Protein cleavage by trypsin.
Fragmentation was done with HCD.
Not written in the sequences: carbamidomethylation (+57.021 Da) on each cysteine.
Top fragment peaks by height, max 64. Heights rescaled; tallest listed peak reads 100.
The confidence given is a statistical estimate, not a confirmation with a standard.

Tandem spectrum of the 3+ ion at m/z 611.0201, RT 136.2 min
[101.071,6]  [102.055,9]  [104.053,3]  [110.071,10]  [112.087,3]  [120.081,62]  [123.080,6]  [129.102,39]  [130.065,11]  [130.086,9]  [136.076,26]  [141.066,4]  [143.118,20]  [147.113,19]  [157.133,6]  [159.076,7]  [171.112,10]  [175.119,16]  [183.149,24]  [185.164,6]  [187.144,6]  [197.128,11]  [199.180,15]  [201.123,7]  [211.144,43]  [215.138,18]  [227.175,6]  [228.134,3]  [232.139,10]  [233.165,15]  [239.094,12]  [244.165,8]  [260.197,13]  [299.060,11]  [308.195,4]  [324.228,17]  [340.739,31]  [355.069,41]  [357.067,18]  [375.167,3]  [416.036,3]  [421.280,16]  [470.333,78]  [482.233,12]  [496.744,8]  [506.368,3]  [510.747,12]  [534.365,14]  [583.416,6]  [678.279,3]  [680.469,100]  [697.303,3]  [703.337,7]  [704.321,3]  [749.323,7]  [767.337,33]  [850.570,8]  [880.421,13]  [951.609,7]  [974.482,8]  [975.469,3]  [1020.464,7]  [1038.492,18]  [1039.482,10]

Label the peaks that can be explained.
y1 = 147.113 | y2 = 260.197 | y3(2+) = 187.144 | y4 = 470.333 | y5 = 583.416 | y6 = 680.469 | y6(2+) = 340.739 | y8 = 850.570 | b7 = 767.337 | b8 = 880.421 | b10 = 1038.492 | y1-H2O = 129.102 | y1-NH3 = 130.086 | b7-CH4SO = 703.337 | b7-H2O = 749.323 | b7-H2O(2+) = 375.167 | b9-H2O(2+) = 482.233 | b10-H2O(2+) = 510.747 | int AS-H2O = 141.066 | int GI-CO = 143.118 | int AS = 159.076 | int GI = 171.112 | int IP-CO = 183.149 | int LT-H2O = 197.128 | int LI-CO = 199.180 | int IP = 211.144 | int LT = 215.138 | int LI = 227.175 | int PLP = 308.195 | int IPL = 324.228 | int IPLP = 421.280 | int PLPLI = 534.365 | M immonium = 104.053 | F immonium = 120.081

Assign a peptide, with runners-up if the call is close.
KFM(+15.99)DASALTGIPLPLIK (confidence 99%)

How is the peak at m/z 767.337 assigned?
Ion: b7. m/z: 767.337. Corresponds to the first 7 residues (KFMDASA), charge 1+.

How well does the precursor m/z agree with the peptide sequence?
A theoretical m/z of 611.0181 puts the error at +3.3 ppm.